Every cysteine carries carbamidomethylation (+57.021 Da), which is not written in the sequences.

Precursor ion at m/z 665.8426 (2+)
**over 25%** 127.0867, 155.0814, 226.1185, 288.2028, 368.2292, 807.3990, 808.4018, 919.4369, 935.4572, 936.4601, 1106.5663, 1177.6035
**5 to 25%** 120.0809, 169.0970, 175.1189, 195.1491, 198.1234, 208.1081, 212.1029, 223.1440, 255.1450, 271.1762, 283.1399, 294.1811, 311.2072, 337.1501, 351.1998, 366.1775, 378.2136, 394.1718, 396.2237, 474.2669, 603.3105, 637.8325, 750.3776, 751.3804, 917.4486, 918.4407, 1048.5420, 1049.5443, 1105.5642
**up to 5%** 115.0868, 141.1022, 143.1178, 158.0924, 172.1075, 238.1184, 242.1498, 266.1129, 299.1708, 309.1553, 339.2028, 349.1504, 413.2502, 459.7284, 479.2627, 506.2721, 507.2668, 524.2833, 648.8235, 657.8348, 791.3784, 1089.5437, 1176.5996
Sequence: GPAGLQGFEGELR
Conf.: 99%
Could also be: none close
Modifications: none | Monoisotopic mass: 1329.6677 Da | Precursor mass error: +2.2 ppm | Protein's organism: Homo sapiens
Peak labels: 120.08 imm F, 127.09 a2, 141.10 int(PA-CO), 155.08 b2, 158.09 y1-NH3, 169.10 int(PA), 175.12 y1, 198.12 a3, 208.11 b3-H2O, 226.12 b3, 242.15 int(LQ), 255.15 a4, 271.18 y2-NH3, 283.14 b4, 288.20 y2, 299.17 int(GLQ), 339.20 int(PAGL), 368.23 a5, 378.21 b5-H2O, 396.22 b5, 474.27 y4, 506.27 b6-H2O, 524.28 b6, 603.31 y5, 750.38 y6, 807.40 y7, 917.45 y8-H2O, 935.46 y8, 1048.54 y9, 1105.56 y10, 1176.60 y11

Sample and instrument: This one is from Homo sapiens. Digestion protease: trypsin. The peptide ions were fragmented by HCD.